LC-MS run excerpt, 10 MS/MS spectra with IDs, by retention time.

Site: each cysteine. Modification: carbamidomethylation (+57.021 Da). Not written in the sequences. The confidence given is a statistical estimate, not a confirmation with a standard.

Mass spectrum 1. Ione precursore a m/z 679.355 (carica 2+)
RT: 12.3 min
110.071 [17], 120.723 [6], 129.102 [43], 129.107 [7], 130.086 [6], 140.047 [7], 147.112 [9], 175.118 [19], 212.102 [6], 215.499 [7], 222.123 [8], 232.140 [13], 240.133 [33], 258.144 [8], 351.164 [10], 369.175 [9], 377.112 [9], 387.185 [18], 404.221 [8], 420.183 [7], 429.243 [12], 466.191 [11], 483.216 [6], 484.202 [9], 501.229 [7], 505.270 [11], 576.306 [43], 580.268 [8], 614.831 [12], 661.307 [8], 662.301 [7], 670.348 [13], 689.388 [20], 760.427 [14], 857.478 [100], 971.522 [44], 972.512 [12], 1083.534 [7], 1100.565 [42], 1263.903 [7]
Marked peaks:
| m/z | ion |
|---|---|
| 175.118 | y1 |
| 404.221 | y3 |
| 505.270 | y4 |
| 576.306 | y5 |
| 689.388 | y6 |
| 760.427 | y7 |
| 857.478 | y8 |
| 429.243 | y8^2+ |
| 971.522 | y9 |
| 1100.565 | y10 |
| 614.831 | y11^2+ |
| 258.144 | b2 |
| 387.185 | b3 |
| 501.229 | b4 |
| 1083.534 | y10-NH3 |
| 240.133 | b2-H2O |
| 369.175 | b3-H2O |
| 483.216 | b4-H2O |
| 484.202 | b4-NH3 |
| 580.268 | b5-H2O |
| 670.348 | p-H2O^2+ |
| 212.102 | internal NP |
Call: EKENPALATTQR
Estimated probability: 0.99
Alternatives: -
Mods: none
Matched intensity: 70%
Bonds covered: 10 of 11
Residues whose order the peaks leave open: T10-Q11

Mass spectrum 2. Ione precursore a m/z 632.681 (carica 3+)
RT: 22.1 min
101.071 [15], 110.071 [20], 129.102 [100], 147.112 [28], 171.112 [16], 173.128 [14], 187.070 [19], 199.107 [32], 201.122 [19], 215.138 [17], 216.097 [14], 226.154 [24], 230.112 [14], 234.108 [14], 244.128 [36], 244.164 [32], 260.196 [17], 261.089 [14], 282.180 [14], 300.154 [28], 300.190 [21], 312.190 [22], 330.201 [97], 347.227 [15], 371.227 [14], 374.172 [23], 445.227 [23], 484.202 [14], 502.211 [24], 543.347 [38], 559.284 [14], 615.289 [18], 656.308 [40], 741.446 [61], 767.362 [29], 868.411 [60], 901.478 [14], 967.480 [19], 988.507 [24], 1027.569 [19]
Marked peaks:
| m/z | ion |
|---|---|
| 147.112 | y1 |
| 347.227 | y3 |
| 543.347 | y5 |
| 741.446 | y7 |
| 371.227 | y7^2+ |
| 901.478 | y8 |
| 988.507 | y9 |
| 129.102 | y1-H2O |
| 330.201 | y3-NH3 |
| 215.138 | y4-NH3^2+ |
| 282.180 | internal VTV-H2O |
| 300.190 | internal VTV |
| 312.190 | internal PTI |
| 656.308 | internal PTISCP |
Call: KNEPKPTISCPTPVTVK
Estimated probability: 0.90
Alternatives: -
Mods: only the fixed ones
Matched intensity: 47%
Bonds covered: 6 of 16
Residues whose order the peaks leave open: K1-I8, P11-T12, P13-V14, T15-V16

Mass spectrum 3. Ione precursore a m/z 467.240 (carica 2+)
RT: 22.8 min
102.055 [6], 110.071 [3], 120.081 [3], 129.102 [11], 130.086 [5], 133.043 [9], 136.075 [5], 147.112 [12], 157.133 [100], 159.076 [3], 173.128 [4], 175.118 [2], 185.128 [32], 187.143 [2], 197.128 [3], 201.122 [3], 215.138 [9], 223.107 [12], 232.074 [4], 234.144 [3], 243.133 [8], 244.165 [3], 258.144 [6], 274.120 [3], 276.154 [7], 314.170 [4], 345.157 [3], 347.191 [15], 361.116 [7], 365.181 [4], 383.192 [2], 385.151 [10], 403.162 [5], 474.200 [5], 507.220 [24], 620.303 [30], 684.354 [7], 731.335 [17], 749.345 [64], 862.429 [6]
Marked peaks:
| m/z | ion |
|---|---|
| 147.112 | y1 |
| 276.154 | y2 |
| 347.191 | y3 |
| 507.220 | y4 |
| 620.303 | y5 |
| 749.345 | y6 |
| 862.429 | y7 |
| 185.128 | b2 |
| 314.170 | b3 |
| 129.102 | y1-H2O |
| 130.086 | y1-NH3 |
| 258.144 | y2-H2O |
| 731.335 | y6-H2O |
| 157.133 | a2 |
| 215.138 | internal LE-CO |
| 232.074 | internal CA |
| 243.133 | internal LE |
| 274.120 | internal LC |
| 345.157 | internal LCA |
| 361.116 | internal CAE |
| 385.151 | internal ELC-H2O |
| 403.162 | internal ELC |
| 474.200 | internal ELCA |
| 102.055 | E immonium |
| 133.043 | C(cam) immonium |
Call: ALELCAEK
Estimated probability: 0.99
Alternatives: -
Mods: only the fixed ones
Matched intensity: 87%
Bonds covered: 7 of 7
Residues whose order the peaks leave open: none

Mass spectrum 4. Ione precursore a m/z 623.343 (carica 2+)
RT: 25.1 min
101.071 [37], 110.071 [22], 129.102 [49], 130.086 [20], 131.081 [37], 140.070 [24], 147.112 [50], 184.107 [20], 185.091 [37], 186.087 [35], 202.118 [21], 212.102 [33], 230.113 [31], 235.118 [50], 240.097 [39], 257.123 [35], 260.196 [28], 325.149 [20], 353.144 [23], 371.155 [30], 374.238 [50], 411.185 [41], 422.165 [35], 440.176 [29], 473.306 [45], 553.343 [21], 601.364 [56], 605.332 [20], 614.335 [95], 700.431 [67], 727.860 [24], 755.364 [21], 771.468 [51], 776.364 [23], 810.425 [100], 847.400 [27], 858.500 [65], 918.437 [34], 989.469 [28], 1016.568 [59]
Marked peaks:
| m/z | ion |
|---|---|
| 147.112 | y1 |
| 260.196 | y2 |
| 374.238 | y3 |
| 473.306 | y4 |
| 601.364 | y5 |
| 700.431 | y6 |
| 771.468 | y7 |
| 858.500 | y8 |
| 1016.568 | y10 |
| 230.113 | b2 |
| 129.102 | y1-H2O |
| 130.086 | y1-NH3 |
| 212.102 | b2-H2O |
| 371.155 | b4-NH3 |
| 755.364 | b8-H2O |
| 101.071 | a1 |
| 202.118 | a2 |
| 614.335 | p-H2O^2+ |
Call: QTGTSAVQVNLK
Estimated probability: 0.99
Alternatives: -
Mods: none
Matched intensity: 53%
Bonds covered: 9 of 11
Residues whose order the peaks leave open: Q1-T2, G3-T4

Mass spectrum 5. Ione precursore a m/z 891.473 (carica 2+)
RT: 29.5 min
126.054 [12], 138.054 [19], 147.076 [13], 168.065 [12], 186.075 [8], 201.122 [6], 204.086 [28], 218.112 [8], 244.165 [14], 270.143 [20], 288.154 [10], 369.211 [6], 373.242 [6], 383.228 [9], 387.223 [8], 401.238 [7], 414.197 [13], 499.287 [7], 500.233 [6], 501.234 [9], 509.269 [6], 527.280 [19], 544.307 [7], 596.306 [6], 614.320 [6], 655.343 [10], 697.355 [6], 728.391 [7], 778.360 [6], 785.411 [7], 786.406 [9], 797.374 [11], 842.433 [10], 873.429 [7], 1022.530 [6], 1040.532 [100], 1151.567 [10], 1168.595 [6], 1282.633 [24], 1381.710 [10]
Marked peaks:
| m/z | ion |
|---|---|
| 244.165 | y2 |
| 544.307 | y5 |
| 728.391 | y7 |
| 785.411 | y8 |
| 842.433 | y9 |
| 1040.532 | y11 |
| 1168.595 | y12 |
| 1282.633 | y13 |
| 1381.710 | y14 |
| 201.122 | b2 |
| 288.154 | b3 |
| 401.238 | b4 |
| 527.280 | y5-NH3 |
| 1022.530 | y11-H2O |
| 1151.567 | y12-NH3 |
| 270.143 | b3-H2O |
| 383.228 | b4-H2O |
| 373.242 | a4 |
| 387.223 | internal SSIV |
Call: LSSIVNQPTGGPSTAQPK
Estimated probability: 0.99
Alternatives: -
Mods: none
Matched intensity: 58%
Bonds covered: 11 of 17
Residues whose order the peaks leave open: L1-S2, P8-T9, P12-S13, T14-Q16, P17-K18

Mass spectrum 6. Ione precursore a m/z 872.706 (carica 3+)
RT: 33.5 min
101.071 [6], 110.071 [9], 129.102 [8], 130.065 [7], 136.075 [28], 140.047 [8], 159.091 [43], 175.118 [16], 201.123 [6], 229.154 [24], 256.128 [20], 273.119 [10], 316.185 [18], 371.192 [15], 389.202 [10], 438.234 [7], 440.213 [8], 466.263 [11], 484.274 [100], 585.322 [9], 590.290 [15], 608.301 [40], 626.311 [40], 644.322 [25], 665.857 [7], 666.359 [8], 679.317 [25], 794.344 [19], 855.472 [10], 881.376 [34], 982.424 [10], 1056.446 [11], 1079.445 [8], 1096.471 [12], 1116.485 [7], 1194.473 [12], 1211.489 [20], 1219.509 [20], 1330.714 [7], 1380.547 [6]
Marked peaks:
| m/z | ion |
|---|---|
| 175.118 | y1 |
| 679.317 | y6 |
| 794.344 | y7 |
| 881.376 | y8 |
| 982.424 | y9 |
| 1096.471 | y10 |
| 1211.489 | y11 |
| 1056.446 | b11 |
| 1219.509 | b12 |
| 1079.445 | y10-NH3 |
| 1194.473 | y11-NH3 |
| 1380.547 | y12-NH3 |
| 110.071 | H immonium |
| 136.075 | Y immonium |
| 159.091 | W immonium |
Call: NGAGLHTASSCYWDNTSDGSCTVR
Estimated probability: 0.90
Alternatives: -
Mods: only the fixed ones
Matched intensity: 39%
Bonds covered: 9 of 23
Residues whose order the peaks leave open: N1-C11, G19-V23

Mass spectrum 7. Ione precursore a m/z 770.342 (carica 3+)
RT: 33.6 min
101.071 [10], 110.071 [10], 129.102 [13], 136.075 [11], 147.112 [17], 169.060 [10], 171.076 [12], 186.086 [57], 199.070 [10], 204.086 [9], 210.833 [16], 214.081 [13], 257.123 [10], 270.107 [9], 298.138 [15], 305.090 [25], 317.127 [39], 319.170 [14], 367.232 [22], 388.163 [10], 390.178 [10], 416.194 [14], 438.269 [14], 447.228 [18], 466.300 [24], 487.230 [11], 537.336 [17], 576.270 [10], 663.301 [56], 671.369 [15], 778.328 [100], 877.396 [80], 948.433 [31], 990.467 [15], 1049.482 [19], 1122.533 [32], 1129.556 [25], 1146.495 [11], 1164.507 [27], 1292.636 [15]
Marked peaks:
| m/z | ion |
|---|---|
| 319.170 | y3 |
| 447.228 | y4 |
| 576.270 | y5 |
| 663.301 | y6 |
| 778.328 | y7 |
| 877.396 | y8 |
| 948.433 | y9 |
| 1049.482 | y10 |
| 1164.507 | y11 |
| 186.086 | b2 |
| 317.127 | b3 |
| 416.194 | b4 |
| 487.230 | b5 |
| 1146.495 | y11-H2O |
| 169.060 | b2-NH3 |
| 257.123 | internal AGQ |
| 101.071 | Q immonium |
Call: GQMVAGQGETSVDTAVDSEQSGR
Estimated probability: 0.90
Alternatives: -
Mods: none
Matched intensity: 59%
Bonds covered: 13 of 22
Residues whose order the peaks leave open: G1-Q2, G6-V12, S21-R23

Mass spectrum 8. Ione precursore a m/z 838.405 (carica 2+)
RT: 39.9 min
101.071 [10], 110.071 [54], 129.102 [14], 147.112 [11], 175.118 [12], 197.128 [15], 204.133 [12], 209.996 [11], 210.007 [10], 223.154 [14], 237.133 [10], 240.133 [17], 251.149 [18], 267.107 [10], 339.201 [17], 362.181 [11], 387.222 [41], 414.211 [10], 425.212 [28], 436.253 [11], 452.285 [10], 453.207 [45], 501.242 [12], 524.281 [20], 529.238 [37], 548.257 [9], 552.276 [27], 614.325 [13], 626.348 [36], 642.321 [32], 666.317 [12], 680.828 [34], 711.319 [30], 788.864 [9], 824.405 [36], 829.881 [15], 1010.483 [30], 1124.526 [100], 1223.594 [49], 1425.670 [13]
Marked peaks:
| m/z | ion |
|---|---|
| 175.118 | y1 |
| 548.257 | y4 |
| 711.319 | y5 |
| 824.405 | y6 |
| 1010.483 | y7 |
| 1124.526 | y8 |
| 1223.594 | y9 |
| 680.828 | y10^2+ |
| 788.864 | y12^2+ |
| 453.207 | b4 |
| 552.276 | b5 |
| 666.317 | b6 |
| 425.212 | a4 |
| 524.281 | a5 |
| 829.881 | p-NH3^2+ |
| 237.133 | internal HV |
| 267.107 | internal EH |
| 414.211 | internal NWI |
| 101.071 | Q immonium |
| 110.071 | H immonium |
Call: VSEHVNWIYQNMR
Estimated probability: 0.99
Alternatives: -
Mods: none
Matched intensity: 61%
Bonds covered: 9 of 12
Residues whose order the peaks leave open: S2-E3, Q10-M12

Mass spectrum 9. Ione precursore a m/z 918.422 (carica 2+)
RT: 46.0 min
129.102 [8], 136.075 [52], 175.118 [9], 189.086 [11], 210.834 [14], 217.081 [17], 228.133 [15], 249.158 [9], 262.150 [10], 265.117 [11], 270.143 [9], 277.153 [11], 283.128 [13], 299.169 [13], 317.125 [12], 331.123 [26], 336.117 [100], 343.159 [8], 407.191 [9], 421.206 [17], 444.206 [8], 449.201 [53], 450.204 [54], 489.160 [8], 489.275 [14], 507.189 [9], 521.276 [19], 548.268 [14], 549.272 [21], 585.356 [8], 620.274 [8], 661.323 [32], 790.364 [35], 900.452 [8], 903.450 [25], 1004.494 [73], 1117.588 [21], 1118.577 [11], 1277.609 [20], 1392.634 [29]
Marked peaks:
| m/z | ion |
|---|---|
| 175.118 | y1 |
| 262.150 | y2 |
| 489.275 | y4 |
| 661.323 | y6 |
| 790.364 | y7 |
| 903.450 | y8 |
| 1004.494 | y9 |
| 1117.588 | y10 |
| 1277.609 | y11 |
| 1392.634 | y12 |
| 217.081 | b2 |
| 331.123 | b3 |
| 444.206 | b4 |
| 189.086 | a2 |
| 343.159 | internal NLD |
Call: SENLDCITLEGDQVSR
Estimated probability: 0.99
Alternatives: -
Mods: only the fixed ones
Matched intensity: 40%
Bonds covered: 12 of 15
Residues whose order the peaks leave open: S1-E2, G11-D12, Q13-V14

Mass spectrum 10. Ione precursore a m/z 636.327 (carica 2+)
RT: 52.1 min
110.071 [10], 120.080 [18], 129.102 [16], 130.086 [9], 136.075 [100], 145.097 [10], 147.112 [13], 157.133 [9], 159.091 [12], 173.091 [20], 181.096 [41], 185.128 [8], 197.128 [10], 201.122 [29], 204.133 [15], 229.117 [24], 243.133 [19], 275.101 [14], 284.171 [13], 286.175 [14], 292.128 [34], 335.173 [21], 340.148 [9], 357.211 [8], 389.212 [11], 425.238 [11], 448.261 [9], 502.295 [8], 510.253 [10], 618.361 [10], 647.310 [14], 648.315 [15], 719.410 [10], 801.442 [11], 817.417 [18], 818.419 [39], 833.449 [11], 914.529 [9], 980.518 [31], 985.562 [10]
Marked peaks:
| m/z | ion |
|---|---|
| 147.112 | y1 |
| 204.133 | y2 |
| 335.173 | y3 |
| 448.261 | y4 |
| 618.361 | y6 |
| 719.410 | y7 |
| 833.449 | y8 |
| 980.518 | y9 |
| 292.128 | b2 |
| 129.102 | y1-H2O |
| 130.086 | y1-NH3 |
| 275.101 | b2-NH3 |
| 120.080 | F immonium |
| 136.075 | Y immonium |
Call: YQFNTGLIMGK
Estimated probability: 0.99
Alternatives: -
Mods: none
Matched intensity: 44%
Bonds covered: 8 of 10
Residues whose order the peaks leave open: Y1-Q2, G6-L7
Likely co-fragmented peptide: TAIAIDAIINQK, 2+, precursor 635.87. Ions: b2 173.091, b3 286.175, b4 357.211, y3 389.212, y4 502.295, y7 801.442, y8 914.529, y9 985.562

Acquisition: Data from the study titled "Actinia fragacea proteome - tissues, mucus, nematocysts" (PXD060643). The sample is from Actinia fragacea. Protease for the digest: trypsin. The instrument in this experiment was Q Exactive HF.